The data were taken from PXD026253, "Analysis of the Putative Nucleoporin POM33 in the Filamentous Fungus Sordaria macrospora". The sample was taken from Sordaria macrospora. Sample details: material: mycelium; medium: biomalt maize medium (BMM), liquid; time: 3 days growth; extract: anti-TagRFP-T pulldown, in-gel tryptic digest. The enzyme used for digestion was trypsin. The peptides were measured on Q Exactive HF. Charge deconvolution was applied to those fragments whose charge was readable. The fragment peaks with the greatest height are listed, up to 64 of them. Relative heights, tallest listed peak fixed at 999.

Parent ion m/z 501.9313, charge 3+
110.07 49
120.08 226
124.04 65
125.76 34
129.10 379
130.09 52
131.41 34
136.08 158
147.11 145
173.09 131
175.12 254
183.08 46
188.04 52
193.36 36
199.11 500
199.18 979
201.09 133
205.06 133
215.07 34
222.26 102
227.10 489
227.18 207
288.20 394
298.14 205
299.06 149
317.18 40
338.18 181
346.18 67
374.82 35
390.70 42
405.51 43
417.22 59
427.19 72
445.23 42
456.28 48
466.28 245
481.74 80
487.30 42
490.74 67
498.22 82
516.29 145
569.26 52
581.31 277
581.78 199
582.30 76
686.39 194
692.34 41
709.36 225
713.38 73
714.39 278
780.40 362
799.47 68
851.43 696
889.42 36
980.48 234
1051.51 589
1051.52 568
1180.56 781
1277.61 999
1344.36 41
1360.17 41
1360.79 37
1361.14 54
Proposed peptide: LIPEAEAAQDKYR
Chance of being right: 0.99
Mods: none; Chemical formula: C66H106N18O22; Calculated mass: 1502.7729 Da; Share of listed intensity explained: 69%; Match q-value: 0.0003; From protein: DUF221 domain-containing protein (SMACR_00750, A0A8S8ZVC6); Residues: 327-339; Taxon: Sordaria macrospora; Observed mass: 1502.772 Da; Residues the ladder does not order: none
Peaks accounted for:
110.07 49 ?
120.08 226 ?
124.04 65 ?
125.76 34 ?
129.10 379 ?
130.09 52 ?
131.41 34 ?
136.08 158 imm(Y)
147.11 145 ?
173.09 131 internal EA-CO
175.12 254 y1
183.08 46 internal EA-H2O
188.04 52 ?
193.36 36 ?
199.11 500 internal PE-CO
199.18 979 a2
201.09 133 internal EA
205.06 133 ?
215.07 34 ?
222.26 102 ?
227.10 489 internal PE
227.18 207 b2
288.20 394 ?
298.14 205 internal PEA
299.06 149 ?
317.18 40 ?
338.18 181 y2
346.18 67 y5-H2O++
374.82 35 ?
390.70 42 y6++
405.51 43 ?
417.22 59 y7-H2O++
427.19 72 ?
445.23 42 ?
456.28 48 ?
466.28 245 y3
481.74 80 y8-H2O++
487.30 42 ?
490.74 67 y8++
498.22 82 internal PEAEA
516.29 145 ?
569.26 52 internal PEAEAA
581.31 277 y4
581.78 199 y10-H2O++
582.30 76 ?
686.39 194 ?
692.34 41 y5-NH3
709.36 225 y5
713.38 73 ?
714.39 278 ?
780.40 362 y6
799.47 68 ?
851.43 696 y7
889.42 36 ?
980.48 234 y8
1051.51 589 ?
1051.52 568 y9
1180.56 781 y10
1277.61 999 y11
1344.36 41 ?
1360.17 41 ?
1360.79 37 ?
1361.14 54 ?